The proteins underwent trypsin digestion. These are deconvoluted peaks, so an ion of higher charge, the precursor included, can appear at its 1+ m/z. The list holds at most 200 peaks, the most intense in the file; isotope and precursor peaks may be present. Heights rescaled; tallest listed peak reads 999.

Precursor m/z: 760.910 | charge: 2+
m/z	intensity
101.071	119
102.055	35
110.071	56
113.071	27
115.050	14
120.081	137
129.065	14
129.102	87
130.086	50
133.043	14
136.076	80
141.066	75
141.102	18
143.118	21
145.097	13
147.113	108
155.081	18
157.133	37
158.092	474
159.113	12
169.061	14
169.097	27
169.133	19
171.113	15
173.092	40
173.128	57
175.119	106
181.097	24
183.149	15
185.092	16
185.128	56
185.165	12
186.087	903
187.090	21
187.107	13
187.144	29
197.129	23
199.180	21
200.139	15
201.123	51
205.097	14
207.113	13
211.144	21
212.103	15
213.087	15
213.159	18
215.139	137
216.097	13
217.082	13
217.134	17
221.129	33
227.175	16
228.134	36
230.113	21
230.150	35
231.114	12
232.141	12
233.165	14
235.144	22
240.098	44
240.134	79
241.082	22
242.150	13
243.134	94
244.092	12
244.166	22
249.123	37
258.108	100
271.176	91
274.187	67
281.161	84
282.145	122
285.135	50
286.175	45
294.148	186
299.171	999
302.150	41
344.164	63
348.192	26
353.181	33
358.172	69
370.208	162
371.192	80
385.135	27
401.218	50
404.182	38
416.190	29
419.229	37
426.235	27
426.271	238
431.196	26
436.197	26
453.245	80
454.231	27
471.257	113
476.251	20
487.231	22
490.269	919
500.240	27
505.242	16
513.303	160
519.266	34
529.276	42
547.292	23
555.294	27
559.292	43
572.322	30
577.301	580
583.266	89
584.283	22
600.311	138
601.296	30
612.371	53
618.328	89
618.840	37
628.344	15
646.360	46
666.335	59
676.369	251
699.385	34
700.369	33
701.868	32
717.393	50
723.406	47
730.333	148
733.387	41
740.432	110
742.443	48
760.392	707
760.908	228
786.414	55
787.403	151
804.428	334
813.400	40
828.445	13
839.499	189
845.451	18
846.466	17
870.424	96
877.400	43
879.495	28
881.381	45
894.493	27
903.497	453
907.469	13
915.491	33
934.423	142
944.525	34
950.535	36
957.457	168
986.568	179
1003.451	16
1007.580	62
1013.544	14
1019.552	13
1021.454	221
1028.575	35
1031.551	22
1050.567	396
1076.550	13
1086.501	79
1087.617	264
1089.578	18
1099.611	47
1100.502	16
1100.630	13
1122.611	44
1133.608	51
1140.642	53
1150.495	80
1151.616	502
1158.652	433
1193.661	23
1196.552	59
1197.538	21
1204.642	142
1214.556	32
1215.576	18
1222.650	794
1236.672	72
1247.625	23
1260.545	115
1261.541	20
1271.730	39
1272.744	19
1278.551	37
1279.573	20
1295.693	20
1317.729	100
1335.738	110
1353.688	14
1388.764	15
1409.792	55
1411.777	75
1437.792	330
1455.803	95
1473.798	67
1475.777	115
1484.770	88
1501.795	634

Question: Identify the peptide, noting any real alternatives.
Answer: {"NAIATFVQVSPVM[Oxidation]K": "near certain"}

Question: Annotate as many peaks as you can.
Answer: y1 +K 147.113 | y2 +M[Oxidation] 294.148 | y4 +PV 490.269 | y5 +S 577.301 | y6 +V 676.369 | y7 +Q 804.428 | y8 +V 903.497 | y9 +F 1050.567 | y10 +T 1151.616 | y11 +A 1222.650 | y12 +I 1335.738 | b2 +NA 186.087 | b3 +I 299.171 | b4 +A 370.208 | b5 +T 471.257 | b6 +F 618.328 | b7 +V 717.393 | b8 +Q 845.451 | b9 +V 944.525 | b10 +S 1031.551 | y1-H2O 129.102 | y1-NH3 130.086 | y2-CH4SO 230.150 | y4-CH4SO 426.271 | y5-CH4SO 513.303 | y5-H2O 559.292 | y6-CH4SO 612.371 | y7-CH4SO 740.432 | y7-H2O 786.414 | y7-NH3 787.403 | y8-CH4SO 839.499 | y9-CH4SO 986.568 | y10-CH4SO 1087.617 | y10-H2O 1133.608 | y11-CH4SO 1158.652 | y11-H2O 1204.642 | y12-CH4SO 1271.730 | y12-H2O 1317.729 | y13-H2O 1388.764 | b2-NH3 169.061 | b3-H2O 281.161 | b3-NH3 282.145 | b4-NH3 353.181 | b5-H2O 453.245 | b5-NH3 454.231 | b6-H2O 600.311 | b6-NH3 601.296 | b7-H2O 699.385 | b7-NH3 700.369 | b10-H2O 1013.544 | a2 158.092 | a3 271.176 | prec^2+ 760.908 | int. AT-CO 145.097 | int. AT-H2O 155.081 | int. AI-CO 157.133 | int. VS-CO 159.113 | int. VS-H2O 169.097 | int. PV-CO 169.133 | int. AT 173.092 | int. SP 185.092 | int. AI 185.128 | int. VS 187.107 | int. PV 197.129 | int. VQ-CO 200.139 | int. TF-CO 221.129 | int. VQ 228.134 | int. TF-H2O 231.114 | int. TF 249.123 | int. IAT 286.175 | int. PVM[Oxidation] 344.164 | int. TFV 348.192 | int. ATFV 419.229 | int. SPVM[Oxidation] 431.196 | int. TFVQ 476.251 | imm Q 101.071 | imm F 120.081 | b2 13C 187.090 | y12-CH4SO 13C 1272.744

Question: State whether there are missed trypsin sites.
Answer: None were missed.

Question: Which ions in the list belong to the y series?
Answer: y1, y2, y4, y5, y6, y7, y8, y9, y10, y11 and y12.